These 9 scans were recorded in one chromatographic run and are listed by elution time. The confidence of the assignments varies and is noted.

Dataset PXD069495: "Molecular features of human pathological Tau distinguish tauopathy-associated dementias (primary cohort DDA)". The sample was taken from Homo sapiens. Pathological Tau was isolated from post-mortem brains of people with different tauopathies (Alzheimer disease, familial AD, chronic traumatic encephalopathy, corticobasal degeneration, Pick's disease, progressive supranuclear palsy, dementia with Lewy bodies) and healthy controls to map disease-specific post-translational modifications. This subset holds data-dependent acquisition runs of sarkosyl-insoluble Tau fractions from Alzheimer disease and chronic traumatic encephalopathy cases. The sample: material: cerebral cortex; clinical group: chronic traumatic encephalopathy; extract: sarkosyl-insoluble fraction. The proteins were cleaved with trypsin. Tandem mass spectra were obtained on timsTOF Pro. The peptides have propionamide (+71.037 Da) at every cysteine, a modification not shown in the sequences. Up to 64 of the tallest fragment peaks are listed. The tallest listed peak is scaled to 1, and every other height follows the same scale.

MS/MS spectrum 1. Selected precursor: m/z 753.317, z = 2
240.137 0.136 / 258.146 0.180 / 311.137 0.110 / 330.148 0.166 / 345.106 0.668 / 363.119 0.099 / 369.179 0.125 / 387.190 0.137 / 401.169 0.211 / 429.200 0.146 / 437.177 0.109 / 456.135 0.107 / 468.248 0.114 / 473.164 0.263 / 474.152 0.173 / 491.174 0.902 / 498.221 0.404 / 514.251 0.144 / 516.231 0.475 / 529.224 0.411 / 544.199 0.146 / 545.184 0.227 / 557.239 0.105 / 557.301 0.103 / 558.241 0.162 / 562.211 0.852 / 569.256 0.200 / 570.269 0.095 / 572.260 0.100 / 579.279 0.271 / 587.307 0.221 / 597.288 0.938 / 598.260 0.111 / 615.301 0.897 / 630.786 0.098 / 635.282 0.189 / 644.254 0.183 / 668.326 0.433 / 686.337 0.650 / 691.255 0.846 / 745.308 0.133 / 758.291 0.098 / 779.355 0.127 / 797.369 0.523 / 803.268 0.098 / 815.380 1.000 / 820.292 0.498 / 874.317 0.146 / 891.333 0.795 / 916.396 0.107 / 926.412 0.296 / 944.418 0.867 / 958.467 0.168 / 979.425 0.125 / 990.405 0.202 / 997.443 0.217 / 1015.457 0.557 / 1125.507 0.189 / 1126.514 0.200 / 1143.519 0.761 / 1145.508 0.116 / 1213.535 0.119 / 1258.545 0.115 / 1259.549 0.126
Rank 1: EKEEVAEEAQS(fo)GGD, probability 0.90
Peak labels: 363.12 -> y4, 491.17 -> y5, 562.21 -> y6, 691.26 -> y7, 820.29 -> y8, 891.33 -> y9, 990.41 -> y10, 258.15 -> b2, 387.19 -> b3, 516.23 -> b4, 615.30 -> b5, 686.34 -> b6, 815.38 -> b7, 944.42 -> b8, 1015.46 -> b9, 1143.52 -> b10, 572.26 -> b10++, 1258.55 -> b11, 345.11 -> y4-H2O, 473.16 -> y5-H2O, 474.15 -> y5-NH3, 544.20 -> y6-H2O, 545.18 -> y6-NH3, 803.27 -> y8-NH3, 874.32 -> y9-NH3, 240.14 -> b2-H2O, 369.18 -> b3-H2O, 498.22 -> b4-H2O, 597.29 -> b5-H2O, 668.33 -> b6-H2O, 797.37 -> b7-H2O, 926.41 -> b8-H2O, 997.44 -> b9-H2O, 1125.51 -> b10-H2O, 587.31 -> a5, 401.17 -> AEEA internal, 429.20 -> EEVA internal, 1126.51 -> b10-H2O M+1, 1259.55 -> b11 M+1

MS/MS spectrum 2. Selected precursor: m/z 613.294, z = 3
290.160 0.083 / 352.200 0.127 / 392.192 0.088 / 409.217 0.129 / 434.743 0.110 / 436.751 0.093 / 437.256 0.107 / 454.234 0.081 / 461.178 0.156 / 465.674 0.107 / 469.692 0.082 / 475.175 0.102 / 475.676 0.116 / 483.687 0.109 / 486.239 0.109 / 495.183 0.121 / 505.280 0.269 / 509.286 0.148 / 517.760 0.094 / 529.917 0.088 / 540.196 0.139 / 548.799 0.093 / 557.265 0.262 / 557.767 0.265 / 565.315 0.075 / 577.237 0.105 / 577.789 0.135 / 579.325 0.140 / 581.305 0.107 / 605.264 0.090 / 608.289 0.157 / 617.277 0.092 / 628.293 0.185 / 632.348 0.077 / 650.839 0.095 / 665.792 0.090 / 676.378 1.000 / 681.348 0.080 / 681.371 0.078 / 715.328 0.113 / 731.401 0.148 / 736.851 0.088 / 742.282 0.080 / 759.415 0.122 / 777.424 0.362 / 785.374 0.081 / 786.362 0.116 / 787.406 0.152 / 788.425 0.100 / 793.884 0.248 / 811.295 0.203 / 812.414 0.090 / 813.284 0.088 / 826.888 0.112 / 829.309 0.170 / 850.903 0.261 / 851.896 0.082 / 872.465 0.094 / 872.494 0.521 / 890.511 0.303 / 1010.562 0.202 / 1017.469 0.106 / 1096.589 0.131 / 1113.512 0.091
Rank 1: HNNCMASHLT(-h2o)PAVYAR, probability 0.75
Peak labels: 409.22 -> y3, 579.33 -> y5, 676.38 -> y6, 759.42 -> y7, 872.49 -> y8, 436.75 -> y8++, 505.28 -> y9++, 1096.59 -> y10, 548.80 -> y10++, 736.85 -> y13++, 793.88 -> y14++, 850.90 -> y15++, 540.20 -> b4, 742.28 -> b6, 829.31 -> b7, 483.69 -> b8++, 665.79 -> b12++, 715.33 -> b13++, 392.19 -> y3-NH3, 785.37 -> y14-NH3++, 811.30 -> b7-H2O, 475.18 -> b8-NH3++, 475.68 -> b8-NH3++ M+1

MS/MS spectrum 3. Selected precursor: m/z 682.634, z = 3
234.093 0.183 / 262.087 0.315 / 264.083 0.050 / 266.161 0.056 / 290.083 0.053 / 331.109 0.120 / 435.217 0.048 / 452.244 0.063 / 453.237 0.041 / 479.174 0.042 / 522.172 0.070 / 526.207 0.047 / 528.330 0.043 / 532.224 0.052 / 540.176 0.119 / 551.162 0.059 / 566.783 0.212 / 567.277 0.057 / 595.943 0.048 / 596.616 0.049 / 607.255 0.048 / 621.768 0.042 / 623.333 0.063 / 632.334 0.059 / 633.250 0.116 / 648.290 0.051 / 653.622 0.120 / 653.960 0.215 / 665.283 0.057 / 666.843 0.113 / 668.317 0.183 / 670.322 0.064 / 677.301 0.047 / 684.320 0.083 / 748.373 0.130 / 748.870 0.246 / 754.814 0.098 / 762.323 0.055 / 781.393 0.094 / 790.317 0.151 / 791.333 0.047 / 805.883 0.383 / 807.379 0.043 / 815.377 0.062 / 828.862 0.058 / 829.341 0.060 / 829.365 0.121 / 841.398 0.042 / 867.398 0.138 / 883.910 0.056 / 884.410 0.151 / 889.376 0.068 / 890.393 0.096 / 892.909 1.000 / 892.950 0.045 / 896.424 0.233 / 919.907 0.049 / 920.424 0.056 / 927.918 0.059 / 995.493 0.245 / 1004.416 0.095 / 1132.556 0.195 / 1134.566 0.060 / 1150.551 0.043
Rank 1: none found

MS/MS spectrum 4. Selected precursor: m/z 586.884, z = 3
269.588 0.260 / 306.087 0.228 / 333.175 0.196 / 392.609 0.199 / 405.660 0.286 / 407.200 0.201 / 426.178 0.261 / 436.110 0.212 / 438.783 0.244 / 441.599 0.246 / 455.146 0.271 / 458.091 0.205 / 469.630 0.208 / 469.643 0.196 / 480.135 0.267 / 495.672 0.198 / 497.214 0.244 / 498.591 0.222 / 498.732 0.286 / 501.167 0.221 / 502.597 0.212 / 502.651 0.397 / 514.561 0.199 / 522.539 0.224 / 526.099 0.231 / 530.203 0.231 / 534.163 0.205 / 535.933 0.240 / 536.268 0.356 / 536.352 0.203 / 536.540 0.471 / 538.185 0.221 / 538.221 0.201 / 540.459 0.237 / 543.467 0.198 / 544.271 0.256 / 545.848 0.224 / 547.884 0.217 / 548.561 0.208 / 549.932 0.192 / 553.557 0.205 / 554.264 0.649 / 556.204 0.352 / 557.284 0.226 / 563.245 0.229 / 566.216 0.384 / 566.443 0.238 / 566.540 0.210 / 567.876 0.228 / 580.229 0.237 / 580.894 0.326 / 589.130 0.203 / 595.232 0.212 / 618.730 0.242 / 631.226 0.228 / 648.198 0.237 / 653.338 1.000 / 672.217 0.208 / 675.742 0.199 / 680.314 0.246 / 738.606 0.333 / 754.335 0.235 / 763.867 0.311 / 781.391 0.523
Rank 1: KM(ox)EMEMEQVFEMK plus an iron(III) ion in place of three protons (+52.911 Da), site not determined, probability 0.65 or KMEM(ox)EMEQVFEMK with an iron(III) ion in place of three protons (+52.911 Da); the site is not settled, probability 0.15 or KMEMEM(ox)EQVFEMK + an iron(III) ion in place of three protons (+52.911 Da) (site open), probability 0.05
Same sequence; the site is what is uncertain.
Peak labels (best match): 407.20 -> y3, 554.26 -> y4, 653.34 -> y5, 781.39 -> y6, 458.09 -> b3, 589.13 -> b4

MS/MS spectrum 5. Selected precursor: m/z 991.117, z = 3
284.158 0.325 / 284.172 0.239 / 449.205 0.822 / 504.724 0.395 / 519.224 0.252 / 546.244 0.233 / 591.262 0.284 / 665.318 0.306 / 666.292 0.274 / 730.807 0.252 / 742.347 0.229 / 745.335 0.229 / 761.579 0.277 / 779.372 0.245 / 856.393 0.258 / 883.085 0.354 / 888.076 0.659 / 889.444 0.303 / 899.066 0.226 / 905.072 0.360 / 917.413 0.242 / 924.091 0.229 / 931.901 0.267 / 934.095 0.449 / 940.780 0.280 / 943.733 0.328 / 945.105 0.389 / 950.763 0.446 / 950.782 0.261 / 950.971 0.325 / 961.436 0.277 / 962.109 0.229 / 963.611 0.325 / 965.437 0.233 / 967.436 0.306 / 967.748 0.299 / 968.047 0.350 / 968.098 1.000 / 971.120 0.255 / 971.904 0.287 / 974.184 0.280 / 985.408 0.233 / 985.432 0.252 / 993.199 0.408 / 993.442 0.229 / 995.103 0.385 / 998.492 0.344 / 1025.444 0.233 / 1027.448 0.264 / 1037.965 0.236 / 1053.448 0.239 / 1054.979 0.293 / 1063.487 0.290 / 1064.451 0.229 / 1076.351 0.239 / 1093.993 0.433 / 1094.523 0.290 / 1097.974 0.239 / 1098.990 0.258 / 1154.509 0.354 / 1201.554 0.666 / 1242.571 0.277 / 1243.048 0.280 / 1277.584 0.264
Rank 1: STLM(ox)NTLFNTTFETEEASH(ox)HEACVR, probability 0.20 or STLM(ox)NTLFNTTFETEEASHH(ox)EACVR, probability 0.20
Same sequence; the site is what is uncertain.
Peak labels (best match): 1025.44 -> y8, 967.44 -> y16++, 1097.97 -> y18++, 1154.51 -> y19++, 449.21 -> b4, 1093.99 -> b19++, 504.72 -> y8-NH3++, 284.16 -> b3-H2O, 985.43 -> parent-NH3+++

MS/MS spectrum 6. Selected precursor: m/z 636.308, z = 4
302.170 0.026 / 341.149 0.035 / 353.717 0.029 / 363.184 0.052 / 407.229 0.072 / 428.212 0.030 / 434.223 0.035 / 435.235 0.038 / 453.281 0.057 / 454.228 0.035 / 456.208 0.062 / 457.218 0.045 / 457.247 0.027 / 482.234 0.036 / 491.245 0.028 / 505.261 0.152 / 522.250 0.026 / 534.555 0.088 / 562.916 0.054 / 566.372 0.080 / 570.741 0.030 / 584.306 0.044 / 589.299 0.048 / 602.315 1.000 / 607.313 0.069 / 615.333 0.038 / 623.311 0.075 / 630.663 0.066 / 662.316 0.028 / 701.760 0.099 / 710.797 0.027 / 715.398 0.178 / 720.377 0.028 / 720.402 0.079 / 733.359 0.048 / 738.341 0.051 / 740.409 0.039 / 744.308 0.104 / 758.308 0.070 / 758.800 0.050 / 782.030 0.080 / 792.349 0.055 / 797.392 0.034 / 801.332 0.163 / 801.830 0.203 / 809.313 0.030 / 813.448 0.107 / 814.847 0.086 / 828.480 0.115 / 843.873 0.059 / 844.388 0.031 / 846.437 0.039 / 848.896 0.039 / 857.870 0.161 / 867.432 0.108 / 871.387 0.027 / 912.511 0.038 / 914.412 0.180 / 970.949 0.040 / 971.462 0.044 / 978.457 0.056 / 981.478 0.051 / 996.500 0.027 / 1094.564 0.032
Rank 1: AKPYEGSILEADCDILIPAASEK + a calcium ion in place of two protons (+37.947 Da) (site open), probability 0.90
Peak labels: 363.18 -> y3, 434.22 -> y4, 505.26 -> y5, 602.32 -> y6, 715.40 -> y7, 828.48 -> y8, 792.35 -> y14++, 848.90 -> y15++, 589.30 -> b5, 733.36 -> b7, 846.44 -> b8, 801.33 -> b14++, 857.87 -> b15++, 914.41 -> b16++, 970.95 -> b17++, 584.31 -> y6-H2O, 607.31 -> y11-NH3++, 456.21 -> PAASE internal, 801.83 -> b14++ M+1

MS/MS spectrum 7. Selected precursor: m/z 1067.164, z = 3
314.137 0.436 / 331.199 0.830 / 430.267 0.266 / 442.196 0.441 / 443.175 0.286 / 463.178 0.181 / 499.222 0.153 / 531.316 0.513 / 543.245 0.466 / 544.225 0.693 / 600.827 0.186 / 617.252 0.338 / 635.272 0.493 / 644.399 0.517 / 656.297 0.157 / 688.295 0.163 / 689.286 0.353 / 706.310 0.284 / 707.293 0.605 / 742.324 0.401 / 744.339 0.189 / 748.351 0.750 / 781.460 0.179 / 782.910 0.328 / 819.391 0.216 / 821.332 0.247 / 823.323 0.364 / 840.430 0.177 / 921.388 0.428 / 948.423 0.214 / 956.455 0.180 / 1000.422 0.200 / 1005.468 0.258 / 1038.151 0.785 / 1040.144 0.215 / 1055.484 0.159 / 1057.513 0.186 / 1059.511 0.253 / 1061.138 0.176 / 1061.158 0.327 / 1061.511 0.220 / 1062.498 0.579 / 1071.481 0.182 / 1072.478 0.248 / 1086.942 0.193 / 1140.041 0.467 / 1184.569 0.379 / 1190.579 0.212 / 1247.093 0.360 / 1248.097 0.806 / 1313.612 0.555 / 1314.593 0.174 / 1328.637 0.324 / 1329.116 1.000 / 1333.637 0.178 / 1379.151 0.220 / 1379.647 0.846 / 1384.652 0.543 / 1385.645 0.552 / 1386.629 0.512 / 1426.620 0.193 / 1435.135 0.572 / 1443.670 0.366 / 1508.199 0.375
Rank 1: SPQETYDVYCYVDHLDGDVFHLTVPSK picked at isotope +1, probability 0.45 or SPQ(deam)ETYDVYCYVDHLDGDVFHLTVPSK, probability 0.40
Either deamidation, or the instrument picked a heavier isotope.
Peak labels (best match): 331.20 -> y3, 430.27 -> y4, 531.32 -> y5, 644.40 -> y6, 781.46 -> y7, 782.91 -> y14++, 840.43 -> y15++, 1140.04 -> y19++, 1247.09 -> y21++, 1328.64 -> y22++, 1379.15 -> y23++, 1443.67 -> y24++, 1005.47 -> y25+++, 442.20 -> b4, 543.25 -> b5, 706.31 -> b6, 821.33 -> b7, 1000.42 -> b16++, 688.30 -> b6-H2O, 689.29 -> b6-NH3, 1061.16 -> parent-NH3+++, 1379.65 -> y23++ M+1

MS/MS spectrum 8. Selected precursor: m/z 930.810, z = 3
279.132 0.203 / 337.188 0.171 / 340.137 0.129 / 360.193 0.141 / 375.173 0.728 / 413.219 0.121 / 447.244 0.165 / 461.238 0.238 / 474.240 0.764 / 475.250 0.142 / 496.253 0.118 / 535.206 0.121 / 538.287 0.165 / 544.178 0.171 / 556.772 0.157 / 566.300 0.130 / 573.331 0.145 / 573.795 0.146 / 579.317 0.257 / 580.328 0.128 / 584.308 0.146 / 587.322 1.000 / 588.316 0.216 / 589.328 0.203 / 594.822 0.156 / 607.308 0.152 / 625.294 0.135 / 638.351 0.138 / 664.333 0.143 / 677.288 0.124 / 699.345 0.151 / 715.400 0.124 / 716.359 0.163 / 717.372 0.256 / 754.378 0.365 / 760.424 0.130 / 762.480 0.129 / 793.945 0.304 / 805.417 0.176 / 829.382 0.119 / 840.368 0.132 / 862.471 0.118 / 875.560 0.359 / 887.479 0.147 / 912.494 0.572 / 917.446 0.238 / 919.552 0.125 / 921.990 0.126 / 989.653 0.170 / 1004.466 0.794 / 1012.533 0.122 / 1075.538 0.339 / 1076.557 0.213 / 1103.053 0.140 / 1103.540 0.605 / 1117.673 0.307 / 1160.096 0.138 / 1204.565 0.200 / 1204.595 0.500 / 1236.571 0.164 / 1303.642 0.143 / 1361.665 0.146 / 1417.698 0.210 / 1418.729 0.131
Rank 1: NIM(ox)VIPDLYLNAGGVTVSYFEW(diox)LK, probability 0.85
Peak labels: 607.31 -> y4, 754.38 -> y5, 917.45 -> y6, 1004.47 -> y7, 1103.54 -> y8, 1204.60 -> y9, 1303.64 -> y10, 1417.70 -> y12, 375.17 -> b3, 474.24 -> b4, 587.32 -> b5, 912.49 -> b8, 1075.54 -> b9, 461.24 -> y3-NH3, 360.19 -> IM(ox)V internal, 716.36 -> PDLYLN internal

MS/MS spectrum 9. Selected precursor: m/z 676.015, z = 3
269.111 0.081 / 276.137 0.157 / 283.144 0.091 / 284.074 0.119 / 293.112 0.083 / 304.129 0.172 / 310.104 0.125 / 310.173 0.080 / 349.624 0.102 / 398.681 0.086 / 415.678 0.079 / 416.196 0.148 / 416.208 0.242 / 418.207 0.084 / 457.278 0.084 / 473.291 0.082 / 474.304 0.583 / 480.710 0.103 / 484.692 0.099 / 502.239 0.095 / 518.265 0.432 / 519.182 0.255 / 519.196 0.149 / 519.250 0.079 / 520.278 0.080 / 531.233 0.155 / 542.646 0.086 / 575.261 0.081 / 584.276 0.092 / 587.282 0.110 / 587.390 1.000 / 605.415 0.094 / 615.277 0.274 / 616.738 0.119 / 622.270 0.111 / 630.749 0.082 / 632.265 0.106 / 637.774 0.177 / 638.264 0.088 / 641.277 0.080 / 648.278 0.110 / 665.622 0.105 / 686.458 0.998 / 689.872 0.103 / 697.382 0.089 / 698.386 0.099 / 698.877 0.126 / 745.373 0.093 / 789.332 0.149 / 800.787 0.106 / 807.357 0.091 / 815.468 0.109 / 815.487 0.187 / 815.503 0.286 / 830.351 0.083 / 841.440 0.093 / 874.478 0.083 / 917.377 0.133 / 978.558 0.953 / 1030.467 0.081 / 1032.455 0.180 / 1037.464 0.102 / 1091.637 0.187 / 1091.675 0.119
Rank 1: (fo)-FQLTDCQIYEVLSVIR, probability 0.75 or FQLT(fo)DCQIYEVLSVIR, probability 0.05
Same sequence; the site is what is uncertain.
Peak labels (best match): 474.30 -> y4, 587.39 -> y5, 686.46 -> y6, 815.50 -> y7, 978.56 -> y8, 1091.64 -> y9, 697.38 -> y11++, 304.13 -> b2, 518.27 -> b4, 457.28 -> y4-NH3, 615.28 -> b5-H2O, 789.33 -> b6-H2O, 917.38 -> b7-H2O, 1030.47 -> b8-H2O, 276.14 -> a2, 293.11 -> YE internal, 416.20 -> CQI internal